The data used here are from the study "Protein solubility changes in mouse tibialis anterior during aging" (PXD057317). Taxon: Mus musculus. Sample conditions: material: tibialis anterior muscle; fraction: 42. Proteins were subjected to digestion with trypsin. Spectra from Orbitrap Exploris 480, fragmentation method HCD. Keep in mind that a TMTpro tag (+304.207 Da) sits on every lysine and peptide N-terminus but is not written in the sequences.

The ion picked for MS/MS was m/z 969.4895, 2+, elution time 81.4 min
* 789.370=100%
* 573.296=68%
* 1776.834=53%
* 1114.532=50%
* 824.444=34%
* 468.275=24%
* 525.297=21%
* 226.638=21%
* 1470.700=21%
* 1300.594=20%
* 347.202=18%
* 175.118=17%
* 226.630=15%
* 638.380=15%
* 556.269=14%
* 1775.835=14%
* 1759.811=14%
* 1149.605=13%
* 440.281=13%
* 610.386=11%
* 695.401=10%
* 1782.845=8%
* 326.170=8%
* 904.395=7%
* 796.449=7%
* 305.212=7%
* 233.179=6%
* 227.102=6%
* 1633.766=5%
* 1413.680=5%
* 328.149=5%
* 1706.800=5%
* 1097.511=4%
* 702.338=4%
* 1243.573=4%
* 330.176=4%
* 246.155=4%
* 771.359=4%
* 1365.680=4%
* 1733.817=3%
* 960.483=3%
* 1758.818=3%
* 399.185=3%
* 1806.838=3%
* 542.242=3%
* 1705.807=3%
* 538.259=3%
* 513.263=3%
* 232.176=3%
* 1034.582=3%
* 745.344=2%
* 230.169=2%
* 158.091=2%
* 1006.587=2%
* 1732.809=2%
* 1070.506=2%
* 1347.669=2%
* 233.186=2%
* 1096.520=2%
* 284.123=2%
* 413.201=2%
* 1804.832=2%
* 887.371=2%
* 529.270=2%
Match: YGIGEPLDSEPETAR
Confidence: near certain
Next best: none
Mass error: -3.0 ppm
Share of listed intensity explained: 76%
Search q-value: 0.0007
Protein: Titin (Ttn, A2ASS6)
Protein positions: 18086-18100
Organism: Mus musculus
Measured neutral mass: 1936.964 Da
Assignments: [(789.370, "y7"), (573.296, "y5"), (1114.532, "y10"), (824.444, "b5"), (468.275, "b1"), (525.297, "b2"), (1470.700, "y14"), (1300.594, "y12"), (347.202, "y3"), (175.118, "y1"), (638.380, "b3"), (556.269, "y5-NH3"), (1149.605, "b8"), (440.281, "a1"), (610.386, "a3"), (695.401, "b4"), (326.170, "int PLD"), (904.395, "y8"), (796.449, "a5"), (305.212, "intact tag"), (227.102, "int EP"), (1413.680, "y13"), (328.149, "int PET"), (1097.511, "y10-NH3"), (702.338, "y6"), (1243.573, "y11"), (330.176, "y3-NH3"), (246.155, "y2"), (771.359, "y7-H2O"), (1365.680, "b10"), (960.483, "precursor-H2O++"), (399.185, "int PETA"), (542.242, "int PLDSE"), (1034.582, "b7"), (158.091, "y1-NH3"), (1006.587, "a7"), (1347.669, "b10-H2O"), (1096.520, "y10-H2O"), (284.123, "int GEP"), (413.201, "int PLDS"), (887.371, "y8-NH3")]